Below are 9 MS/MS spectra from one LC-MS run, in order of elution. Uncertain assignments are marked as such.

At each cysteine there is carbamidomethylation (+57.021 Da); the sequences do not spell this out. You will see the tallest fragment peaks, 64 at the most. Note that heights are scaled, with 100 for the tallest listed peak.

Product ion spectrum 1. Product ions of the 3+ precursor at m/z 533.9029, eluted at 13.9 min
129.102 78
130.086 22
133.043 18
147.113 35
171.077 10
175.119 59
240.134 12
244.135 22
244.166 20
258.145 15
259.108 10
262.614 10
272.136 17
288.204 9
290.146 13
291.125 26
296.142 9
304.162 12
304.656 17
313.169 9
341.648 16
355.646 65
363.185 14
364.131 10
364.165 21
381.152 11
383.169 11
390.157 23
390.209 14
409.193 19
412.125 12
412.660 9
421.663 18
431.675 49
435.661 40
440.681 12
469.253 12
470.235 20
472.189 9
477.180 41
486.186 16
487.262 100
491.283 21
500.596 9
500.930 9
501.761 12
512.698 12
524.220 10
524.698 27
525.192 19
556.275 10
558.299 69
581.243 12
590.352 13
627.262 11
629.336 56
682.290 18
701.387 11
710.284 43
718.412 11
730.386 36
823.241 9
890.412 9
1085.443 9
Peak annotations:
133.043,immonium C(cam)
175.119,y1
240.134,int(AAP)
244.135,y4^2
262.614,b4^2
272.136,b2
291.125,b5^2
355.646,b6^2
390.209,y3
409.193,b3
435.661,b7^2
469.253,y4-H2O
470.235,y4-NH3
477.180,b8-H2O^2
486.186,b8^2
487.262,y4
512.698,b9-H2O^2
524.220,b4
558.299,y5
581.243,b5
629.336,y6
682.290,a6
710.284,b6
730.386,y7
890.412,y8
Rank 1: RN[Deamidated]HDGECTAAPTNR (confidence 99%)
Formula: C61H98N24O25S
Share of listed intensity explained: 54%
Backbone bonds with an ion: 11 of 13
Protein match: Nuclear pore complex protein Nup160 (NUP160, Q12769)

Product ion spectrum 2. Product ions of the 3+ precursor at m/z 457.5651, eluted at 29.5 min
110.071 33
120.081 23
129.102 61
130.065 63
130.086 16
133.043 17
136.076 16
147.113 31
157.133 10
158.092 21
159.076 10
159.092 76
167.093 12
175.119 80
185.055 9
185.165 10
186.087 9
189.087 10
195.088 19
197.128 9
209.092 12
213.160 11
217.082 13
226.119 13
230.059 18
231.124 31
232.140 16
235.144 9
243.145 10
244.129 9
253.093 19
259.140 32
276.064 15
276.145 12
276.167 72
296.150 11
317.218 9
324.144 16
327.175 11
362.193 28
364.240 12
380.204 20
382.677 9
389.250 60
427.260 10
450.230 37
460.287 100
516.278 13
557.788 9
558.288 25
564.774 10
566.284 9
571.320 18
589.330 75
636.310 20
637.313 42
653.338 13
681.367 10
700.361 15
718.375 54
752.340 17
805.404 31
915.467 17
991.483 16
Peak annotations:
110.071,immonium H
158.092,y1-NH3
159.092,immonium W
175.119,y1
189.087,int(SE-CO)
217.082,int(SE)
226.119,b2-NH3
243.145,b2
259.140,y2-NH3
276.167,y2
296.150,int(HW-CO)
324.144,int(HW)
362.193,b3-H2O
380.204,b3
382.677,b6-H2O^2
389.250,y3
460.287,y4
564.774,y9^2
566.284,b4
571.320,y5-H2O
589.330,y5
700.361,y6-H2O
718.375,y6
805.404,y7
991.483,y8
Rank 1: NKHWSEEAITR (confidence 99%)
Formula: C59H91N19O19
Share of listed intensity explained: 54%
Backbone bonds with an ion: 9 of 10
Protein match: Tudor domain-containing protein 1 (TDRD1, Q9BXT4)

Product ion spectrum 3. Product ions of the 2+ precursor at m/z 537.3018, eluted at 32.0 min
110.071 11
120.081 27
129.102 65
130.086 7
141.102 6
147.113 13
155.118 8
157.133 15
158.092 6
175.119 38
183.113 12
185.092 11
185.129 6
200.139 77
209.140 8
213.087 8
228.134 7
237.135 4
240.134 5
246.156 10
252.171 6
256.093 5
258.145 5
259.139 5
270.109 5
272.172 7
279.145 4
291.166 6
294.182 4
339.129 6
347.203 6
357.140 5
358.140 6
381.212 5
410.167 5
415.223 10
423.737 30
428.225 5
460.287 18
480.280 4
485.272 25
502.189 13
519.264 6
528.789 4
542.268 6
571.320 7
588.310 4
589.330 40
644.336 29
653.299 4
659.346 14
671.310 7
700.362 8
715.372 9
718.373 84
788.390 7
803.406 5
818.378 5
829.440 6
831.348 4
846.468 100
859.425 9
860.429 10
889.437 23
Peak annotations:
157.133,int(LA-CO)
158.092,y1-NH3
175.119,y1
185.129,int(LA)
200.139,a2
228.134,b2
240.134,int(KE-H2O)
258.145,int(KE)
259.139,y2-NH3
347.203,y3
415.223,y7-NH3^2
423.737,y7^2
460.287,y4
480.280,y8^2
485.272,b4
528.789,p-NH3^2
571.320,y5-H2O
589.330,y5
700.362,y6-H2O
718.373,y6
829.440,y7-NH3
846.468,y7
Rank 1: NIKEELATR (confidence 99%)
Formula: C45H80N14O16
Share of listed intensity explained: 55%
Backbone bonds with an ion: 7 of 8
Protein match: TATA element modulatory factor (TMF1, P82094)
Likely also present: DPGSAPSLGDR (2+, m/z 536.26): b2 213.087, b3 270.109, b4 357.140, y6 644.336, y7 715.372, y9 859.425

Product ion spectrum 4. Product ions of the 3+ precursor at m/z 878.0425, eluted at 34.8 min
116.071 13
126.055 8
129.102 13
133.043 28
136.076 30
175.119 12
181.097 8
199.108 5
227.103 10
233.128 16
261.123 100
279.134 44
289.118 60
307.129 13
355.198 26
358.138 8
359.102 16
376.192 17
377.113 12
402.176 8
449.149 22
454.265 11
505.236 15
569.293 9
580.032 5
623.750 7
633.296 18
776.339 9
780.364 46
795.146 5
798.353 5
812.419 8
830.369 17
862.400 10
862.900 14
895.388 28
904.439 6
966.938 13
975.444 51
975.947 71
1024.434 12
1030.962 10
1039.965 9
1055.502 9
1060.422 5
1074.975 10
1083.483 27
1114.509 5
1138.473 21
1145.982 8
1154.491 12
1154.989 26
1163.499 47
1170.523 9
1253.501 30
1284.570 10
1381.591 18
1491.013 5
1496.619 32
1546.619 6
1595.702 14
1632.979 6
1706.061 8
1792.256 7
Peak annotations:
116.071,a1
133.043,immonium C(cam)
136.076,immonium Y
175.119,y1
199.108,int(EP-CO)
227.103,int(EP)
279.134,a2
289.118,b2-H2O
307.129,b2
355.198,int(PEK)
359.102,int(CSE-H2O)
376.192,y3
377.113,int(CSE)
449.149,b3-H2O
454.265,int(PEKV)
505.236,y4
569.293,int(PEKVD)
633.296,y5
780.364,y6
798.353,y13^2
862.400,y14^2
862.900,y14^2 13C
895.388,y7
966.938,y16-NH3^2
975.444,y16^2
975.947,y16^2 13C
1024.434,y8
1030.962,y17-H2O^2
1039.965,y17^2
1074.975,y18-NH3^2
1083.483,y18^2
1138.473,y9
1154.491,y19-H2O^2
1154.989,y19-NH3^2
1163.499,y19^2
1253.501,y10
1381.591,y11
1496.619,y12
1595.702,y13
Rank 1: [Acetyl]-TYCSEPEKVDKDNEDFQESNR (confidence 99%)
Formula: C108H162N30O45S
Share of listed intensity explained: 75%
Backbone bonds with an ion: 17 of 20
Protein match: Ceruloplasmin (CP, P00450)

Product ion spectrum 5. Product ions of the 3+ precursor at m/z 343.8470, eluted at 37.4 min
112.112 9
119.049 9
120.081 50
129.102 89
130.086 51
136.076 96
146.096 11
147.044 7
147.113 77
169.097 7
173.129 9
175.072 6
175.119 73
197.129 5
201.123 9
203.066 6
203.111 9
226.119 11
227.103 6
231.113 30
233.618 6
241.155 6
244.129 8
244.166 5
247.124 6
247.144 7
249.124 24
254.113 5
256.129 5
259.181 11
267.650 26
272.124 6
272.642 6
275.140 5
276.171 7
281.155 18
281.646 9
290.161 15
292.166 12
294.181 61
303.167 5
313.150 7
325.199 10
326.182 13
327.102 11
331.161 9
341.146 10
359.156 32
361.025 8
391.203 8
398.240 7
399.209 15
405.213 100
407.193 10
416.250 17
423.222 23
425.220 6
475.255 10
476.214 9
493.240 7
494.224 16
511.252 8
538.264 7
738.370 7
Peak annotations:
120.081,immonium F
129.102,y1-H2O
130.086,y1-NH3
136.076,immonium Y
147.113,y1
173.129,int(SI-CO)
175.072,int(DS-CO)
201.123,int(SI)
203.066,int(DS)
203.111,y3-H2O^2
244.129,int(KD)
275.140,b2-NH3
276.171,y2-H2O
292.166,b2
294.181,y2
303.167,y5-H2O^2
313.150,int(KDS-H2O)
331.161,int(KDS)
405.213,y3-H2O
407.193,b3
423.222,y3
425.220,y7-NH3^2
476.214,b4-H2O
494.224,b4
738.370,y6
Rank 1: YKDSIEFK (confidence 99%)
Formula: C48H72N10O15
Share of listed intensity explained: 59%
Backbone bonds with an ion: 6 of 7
Protein match: Serine/threonine-protein kinase 31 (STK31, Q9BXU1)

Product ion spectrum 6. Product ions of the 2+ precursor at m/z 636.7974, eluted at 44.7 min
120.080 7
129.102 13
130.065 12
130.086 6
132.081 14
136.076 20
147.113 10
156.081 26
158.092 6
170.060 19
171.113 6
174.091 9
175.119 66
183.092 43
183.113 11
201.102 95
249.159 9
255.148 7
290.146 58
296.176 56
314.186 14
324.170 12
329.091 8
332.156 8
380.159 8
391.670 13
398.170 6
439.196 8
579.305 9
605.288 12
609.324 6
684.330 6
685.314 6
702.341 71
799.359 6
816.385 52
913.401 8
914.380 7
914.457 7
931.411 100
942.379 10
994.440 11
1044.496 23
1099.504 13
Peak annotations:
158.092,y1-NH3
175.119,y1
201.102,a1
290.146,y2
314.186,a2
324.170,b2-H2O
439.196,b3-H2O
605.288,y5
684.330,y6-H2O
685.314,y6-NH3
702.341,y6
799.359,y7-NH3
816.385,y7
913.401,y8-H2O
914.380,y8-NH3
931.411,y8
1044.496,y9
Rank 1: [Acetyl]-WIDNPTVDDR (confidence 99%)
Formula: C55H81N15O20
Share of listed intensity explained: 60%
Backbone bonds with an ion: 7 of 9
Protein match: Vinculin (VCL, P18206)

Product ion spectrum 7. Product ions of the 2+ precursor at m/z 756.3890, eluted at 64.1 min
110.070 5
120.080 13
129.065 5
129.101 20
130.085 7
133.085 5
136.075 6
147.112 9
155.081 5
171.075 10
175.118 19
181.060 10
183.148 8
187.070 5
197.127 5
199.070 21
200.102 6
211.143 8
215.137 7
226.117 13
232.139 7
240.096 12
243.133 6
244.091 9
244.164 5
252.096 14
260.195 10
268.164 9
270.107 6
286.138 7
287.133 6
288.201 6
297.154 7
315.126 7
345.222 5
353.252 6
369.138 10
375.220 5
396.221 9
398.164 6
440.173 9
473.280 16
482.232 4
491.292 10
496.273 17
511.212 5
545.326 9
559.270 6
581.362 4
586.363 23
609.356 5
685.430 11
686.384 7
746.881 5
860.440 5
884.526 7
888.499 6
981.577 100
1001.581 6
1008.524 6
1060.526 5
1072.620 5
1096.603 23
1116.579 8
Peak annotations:
175.118,y1
199.070,b2-H2O
232.139,y2
270.107,b3-H2O
287.133,int(SAQ)
297.154,int(PQA)
315.126,int(AQD)
345.222,y3
396.221,int(PQAV)
398.164,b4-H2O
473.280,y5
491.292,y10^2
586.363,y6
685.430,y7
884.526,y9
981.577,y10
1096.603,y11
Rank 1: [Acetyl]-SSAQDPQAVLGALGR (confidence 99%)
Formula: C63H106N20O23
Share of listed intensity explained: 44%
Backbone bonds with an ion: 9 of 14
Protein match: Valine--tRNA ligase (VARS1, P26640)

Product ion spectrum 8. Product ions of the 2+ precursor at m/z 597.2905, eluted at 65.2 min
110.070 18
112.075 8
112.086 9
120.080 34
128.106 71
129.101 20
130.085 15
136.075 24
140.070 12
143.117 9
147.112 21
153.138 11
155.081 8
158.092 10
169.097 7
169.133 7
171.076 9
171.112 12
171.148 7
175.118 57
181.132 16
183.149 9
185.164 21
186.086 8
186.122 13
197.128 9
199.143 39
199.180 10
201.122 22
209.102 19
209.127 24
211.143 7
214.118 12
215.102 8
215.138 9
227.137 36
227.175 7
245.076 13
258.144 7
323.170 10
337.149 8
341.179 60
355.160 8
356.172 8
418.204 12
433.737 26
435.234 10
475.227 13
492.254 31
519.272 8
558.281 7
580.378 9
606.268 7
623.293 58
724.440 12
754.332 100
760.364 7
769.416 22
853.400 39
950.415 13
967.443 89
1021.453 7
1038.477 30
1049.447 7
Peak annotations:
112.086,immonium R-NH3
128.106,a1
136.075,immonium Y
155.081,int(GP)
158.092,y1-NH3
175.118,y1
186.086,int(AN)
186.122,int(NV-CO)
199.143,a2
209.127,b2-H2O
214.118,int(NV)
227.137,b2
323.170,b3-H2O
341.179,b3
418.204,y3-NH3
435.234,y3
475.227,y4-NH3
492.254,y4
606.268,y5-NH3
623.293,y5
754.332,y6
853.400,y7
950.415,y8-NH3
967.443,y8
1021.453,y9-NH3
1038.477,y9
Rank 1: [Acetyl]-LANVMMGPYR (confidence 99%)
Formula: C52H84N14O14S2
Share of listed intensity explained: 63%
Backbone bonds with an ion: 8 of 9
Protein match: Vinculin (VCL, P18206)

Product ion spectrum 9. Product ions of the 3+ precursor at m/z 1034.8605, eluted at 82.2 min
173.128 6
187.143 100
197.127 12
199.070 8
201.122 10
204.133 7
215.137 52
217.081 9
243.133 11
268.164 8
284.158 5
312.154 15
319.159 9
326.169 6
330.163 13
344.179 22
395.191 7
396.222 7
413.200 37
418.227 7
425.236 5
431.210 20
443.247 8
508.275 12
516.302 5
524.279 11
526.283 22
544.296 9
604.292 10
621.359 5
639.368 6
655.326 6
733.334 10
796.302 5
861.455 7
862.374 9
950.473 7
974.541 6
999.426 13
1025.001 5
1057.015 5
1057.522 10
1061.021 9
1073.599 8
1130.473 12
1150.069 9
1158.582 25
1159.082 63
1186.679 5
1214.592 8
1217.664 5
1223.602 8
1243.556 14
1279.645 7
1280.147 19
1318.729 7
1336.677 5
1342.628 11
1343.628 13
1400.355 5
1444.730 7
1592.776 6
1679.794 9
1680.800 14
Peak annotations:
173.128,int(SI-CO)
187.143,a2
197.127,b2-H2O
199.070,int(ES-H2O)
201.122,int(SI)
204.133,y2
215.137,b2
217.081,int(ES)
243.133,int(IE)
268.164,int(PVA)
312.154,int(IES-H2O)
319.159,y3
326.169,b3-H2O
330.163,int(IES)
344.179,b3
413.200,b4-H2O
418.227,y4
431.210,b4
443.247,int(IESI)
516.302,a5
526.283,b5-H2O
544.296,b5
604.292,y6
639.368,b6-H2O
733.334,y7
862.374,y8
999.426,y9
1061.021,y19^2
1130.473,y10
1150.069,y21-H2O^2
1159.082,y21^2
1214.592,y22-H2O^2
1223.602,y22^2
1243.556,y11
1280.147,y23^2
1336.677,y24^2
1342.628,y12
1343.628,y12 13C
1444.730,y26^2
1592.776,y14
1679.794,y15
1680.800,y15 13C
Rank 1: TIESILEPVAQ[Deamidated]QISHLVIMHEEGEVDGK (confidence 45%); else TIESILEPVAQQ[Deamidated]ISHLVIMHEEGEVDGK (confidence 40%); else TIESILEPVAQQISHLVIMHEEGEVDGK with an M+1 precursor (confidence 10%)
Protein match: Vinculin (VCL, P18206)

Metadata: Taxon: Homo sapiens. The digestion used trypsin. Tandem mass spectra were obtained by HCD.